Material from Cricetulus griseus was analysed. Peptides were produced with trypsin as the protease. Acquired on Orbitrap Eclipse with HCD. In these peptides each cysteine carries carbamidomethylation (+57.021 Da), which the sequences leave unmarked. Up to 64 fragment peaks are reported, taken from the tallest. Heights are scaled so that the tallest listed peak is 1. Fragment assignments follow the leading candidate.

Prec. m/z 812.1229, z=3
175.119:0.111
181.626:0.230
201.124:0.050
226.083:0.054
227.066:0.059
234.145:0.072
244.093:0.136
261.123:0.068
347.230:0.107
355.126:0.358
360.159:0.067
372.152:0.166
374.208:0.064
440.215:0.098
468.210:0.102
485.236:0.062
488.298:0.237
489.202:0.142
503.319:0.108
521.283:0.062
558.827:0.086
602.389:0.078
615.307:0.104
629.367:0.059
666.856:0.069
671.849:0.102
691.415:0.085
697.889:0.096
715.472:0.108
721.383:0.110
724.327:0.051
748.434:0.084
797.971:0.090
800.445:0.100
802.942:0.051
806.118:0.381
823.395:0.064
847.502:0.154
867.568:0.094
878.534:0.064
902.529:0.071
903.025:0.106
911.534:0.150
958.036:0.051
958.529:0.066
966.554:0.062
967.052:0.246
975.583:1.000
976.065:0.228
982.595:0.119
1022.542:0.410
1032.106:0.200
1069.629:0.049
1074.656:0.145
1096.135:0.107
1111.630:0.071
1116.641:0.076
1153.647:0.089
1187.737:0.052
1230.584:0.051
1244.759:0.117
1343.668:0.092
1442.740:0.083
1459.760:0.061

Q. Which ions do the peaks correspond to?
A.
ion	m/z
y9	975.583
prec-H2O+++	806.118
b3-NH3	355.126
y18-NH3++	967.052
y9++	488.298
y19++	1032.106
b3	372.152
y16++	847.502
y17++	911.534
y10	1074.656
b2	244.093
y12	1244.759
b13-H2O++	721.383
y7	715.472
y5	503.319
y3	347.230
y20++	1096.135
y17-NH3++	903.025
b11-H2O++	615.307
b12-H2O++	671.849
b4-NH3	468.210
b12-NH3	1343.668
y15++	797.971
y21++	1153.647
y13++	691.415
y14++	748.434
b13-NH3	1442.740
y6	602.389
y2	234.145
y17-H2O++	902.529
PY internal	261.123
PYL internal	374.208
b7-NH3	823.395
y8	878.534
b4	485.236
y18-H2O++	966.554
b13	1459.760
b2-NH3	227.066
PYLVGV internal	629.367
b2-H2O	226.083
y11	1187.737
b11-NH3	1230.584
b6-NH3	724.327
LS internal	201.124

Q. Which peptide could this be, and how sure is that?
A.
* QDQIQQVVNHGLVPYLVGVLSK (0.99)

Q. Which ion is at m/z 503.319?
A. At m/z 503.319 the ion is y5, which denotes the last 5 residues (GVLSK), charge 1+.

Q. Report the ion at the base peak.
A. The signal at m/z 975.583 is annotated y9: the last 9 residues (PYLVGVLSK), charge 1+.

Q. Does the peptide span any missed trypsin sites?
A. Zero missed sites.